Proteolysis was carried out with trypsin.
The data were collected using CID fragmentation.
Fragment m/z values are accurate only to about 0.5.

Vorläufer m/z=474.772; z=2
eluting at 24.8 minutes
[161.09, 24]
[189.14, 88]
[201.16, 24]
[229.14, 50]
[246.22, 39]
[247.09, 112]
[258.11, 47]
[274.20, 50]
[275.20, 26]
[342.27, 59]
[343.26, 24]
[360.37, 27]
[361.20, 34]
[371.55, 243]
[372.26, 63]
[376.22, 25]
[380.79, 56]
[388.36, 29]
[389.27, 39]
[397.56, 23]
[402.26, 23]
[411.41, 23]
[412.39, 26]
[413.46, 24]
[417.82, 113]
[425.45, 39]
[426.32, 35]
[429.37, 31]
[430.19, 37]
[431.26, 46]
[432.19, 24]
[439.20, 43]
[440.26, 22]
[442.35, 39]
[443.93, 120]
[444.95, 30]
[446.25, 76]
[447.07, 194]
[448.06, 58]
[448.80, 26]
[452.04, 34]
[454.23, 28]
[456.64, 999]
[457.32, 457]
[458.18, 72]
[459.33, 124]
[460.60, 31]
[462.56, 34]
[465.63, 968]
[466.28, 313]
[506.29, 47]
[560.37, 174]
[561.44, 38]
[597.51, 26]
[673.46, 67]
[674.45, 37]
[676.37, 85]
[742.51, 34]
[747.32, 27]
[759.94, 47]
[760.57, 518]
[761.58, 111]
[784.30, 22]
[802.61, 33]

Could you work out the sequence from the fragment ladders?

The neutral mass is 947.529 Da for the 2+ precursor at m/z 474.772.

Reading the y ions from the C-terminus, with water plus a proton (19.018) as the start:
y2 275.20: +256.18 = a gap consistent with K/Q + K/Q
y3 388.36: +113.16 = L/I
y4 459.33: +70.97 = A
y5 560.37: +101.04 = T
y6 673.46: +113.09 = L/I
y7 760.57: +87.11 = S
Remaining mass between the last y ion and MH+: 187.97 = a gap, perhaps G + M, or S + T

The b ladder begins at 1.007 (a proton) and is read from the N-terminus:
b2 189.14: +188.13 = a gap, perhaps G + M, or S + T
b4 389.27: +200.13 = a gap, perhaps A + E, or C + P, or L/I + S, or T + V
b(n) 674.45: +285.18 = a gap, perhaps E + R, or V + W
b(n) 802.61: +128.16 = K/Q
End of the b ladder to MH+ - H2O: 127.92 = K/Q

The steps fix (188.13 Da)SLTAL(K/Q)(K/Q), where a mass stands for residues that they leave open. Leu and Ile weigh the same, so both are written L.

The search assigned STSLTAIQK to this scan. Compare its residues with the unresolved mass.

ST weighs 188.080, for the gap of 188.13.
The peptide's calculated mass is 947.529 Da.

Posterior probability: 99%
Annotated peaks:
  465.63 parent-H2O(2+)
  760.57 y7
  560.37 y5
  459.33 y4
  761.58 y7 M+1
  189.14 b2
  673.46 y6
  389.27 b4
  674.45 b7
  742.51 y7-H2O
  802.61 b8
  388.36 y3
  275.20 y2
  161.09 a2